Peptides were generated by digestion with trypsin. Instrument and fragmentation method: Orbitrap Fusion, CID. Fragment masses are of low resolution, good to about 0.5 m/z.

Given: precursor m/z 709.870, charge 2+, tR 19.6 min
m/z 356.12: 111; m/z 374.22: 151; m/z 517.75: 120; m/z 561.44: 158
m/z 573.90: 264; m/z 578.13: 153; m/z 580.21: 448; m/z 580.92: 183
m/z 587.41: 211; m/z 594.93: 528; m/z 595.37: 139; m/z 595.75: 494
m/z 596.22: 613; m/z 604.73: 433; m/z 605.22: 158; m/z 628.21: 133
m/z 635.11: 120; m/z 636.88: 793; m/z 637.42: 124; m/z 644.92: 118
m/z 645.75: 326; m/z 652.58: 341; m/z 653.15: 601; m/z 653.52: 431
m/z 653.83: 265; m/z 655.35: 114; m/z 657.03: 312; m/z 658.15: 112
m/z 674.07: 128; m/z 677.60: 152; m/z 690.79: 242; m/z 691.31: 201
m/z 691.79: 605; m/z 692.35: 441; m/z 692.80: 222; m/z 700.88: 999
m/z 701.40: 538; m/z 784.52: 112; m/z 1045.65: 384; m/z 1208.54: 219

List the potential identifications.
  LPSSC[Carbamidomethyl]KEKDQVK [0.99]

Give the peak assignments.
y3-H2O = 356.12, y3 = 374.22, y8++ = 517.75, y9++ = 561.44, b10++ = 587.41, y10++ = 604.73, b11++ = 636.88, y11++ = 653.52, b6-H2O = 655.35, precursor-H2O++ = 700.88, b9 = 1045.65, y10 = 1208.54

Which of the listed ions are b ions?
b9, b10 and b11.

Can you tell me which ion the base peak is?
mz=700.88; ion=precursor-H2O++; description=the whole peptide after loss of water

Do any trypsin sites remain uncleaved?
No cut occurred after K6 and K8, so the count is 2.

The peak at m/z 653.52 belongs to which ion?
m/z: 653.52 | Ion: y11++ | Description: the last 11 residues (PSSCKEKDQVK), charge 2+